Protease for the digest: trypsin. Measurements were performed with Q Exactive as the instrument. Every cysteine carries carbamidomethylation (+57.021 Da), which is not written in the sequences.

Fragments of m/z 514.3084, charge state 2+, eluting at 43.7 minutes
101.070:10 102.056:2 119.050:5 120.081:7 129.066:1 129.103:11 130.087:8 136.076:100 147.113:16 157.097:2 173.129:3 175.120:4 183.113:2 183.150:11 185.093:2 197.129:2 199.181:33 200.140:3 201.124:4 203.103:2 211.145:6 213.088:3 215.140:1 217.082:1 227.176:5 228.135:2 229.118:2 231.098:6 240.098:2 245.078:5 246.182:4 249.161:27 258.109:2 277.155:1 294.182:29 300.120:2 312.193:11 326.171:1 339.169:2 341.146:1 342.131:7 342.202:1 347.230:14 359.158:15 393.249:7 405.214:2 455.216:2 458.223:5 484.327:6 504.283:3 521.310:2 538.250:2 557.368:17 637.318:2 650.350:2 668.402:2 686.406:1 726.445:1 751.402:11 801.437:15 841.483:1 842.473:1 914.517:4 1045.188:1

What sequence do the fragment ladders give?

Precursor: m/z 514.3084; charge: 2+; neutral mass: 1026.602 Da.

y-ion ladder, read starting at the C-terminus, from H2O plus a proton (19.018):
y1 147.113: +128.095 = K
y2 246.182: +99.069 = V
y3 347.230: +101.048 = T
y5 557.368: +210.138 = a gap (could be L/I + P, in either order)
y6 686.406: +129.038 = E
y7 801.437: +115.031 = D
y8 914.517: +113.080 = L/I
Gap between the last y ion and the whole peptide (MH+): 113.09 = L/I

b ions: N-terminus first, starting mass one proton (1.007):
b2 227.176: +226.169 = a gap consistent with L/I + L/I
b3 342.202: +115.026 = D

Sequence with mass gaps: LLDE[210.138]TVK. I and L are not distinguished.

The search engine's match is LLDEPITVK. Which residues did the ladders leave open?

The gap of 210.138 is PI, calculated 210.137.
Total: 1026.596 Da calculated, 1026.602 Da from the precursor.

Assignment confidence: very strong, 99%
Fragment ions: E immonium at 102.056; y1-H2O at 129.103; y1-NH3 at 130.087; y1 at 147.113; a2 at 199.181; b2 at 227.176; y2 at 246.182; int PIT at 312.193; int DEP at 342.131; b3 at 342.202; y3 at 347.230; int LDEP at 455.216; y5 at 557.368; y6-H2O at 668.402; y6 at 686.406; y7 at 801.437; y8 at 914.517
Likely co-fragmented peptide: YLTEQVFK [z=2] - b2 at 277.155; y2 at 294.182; y3 at 393.249; y4 at 521.310; y5 at 650.350; y6 at 751.402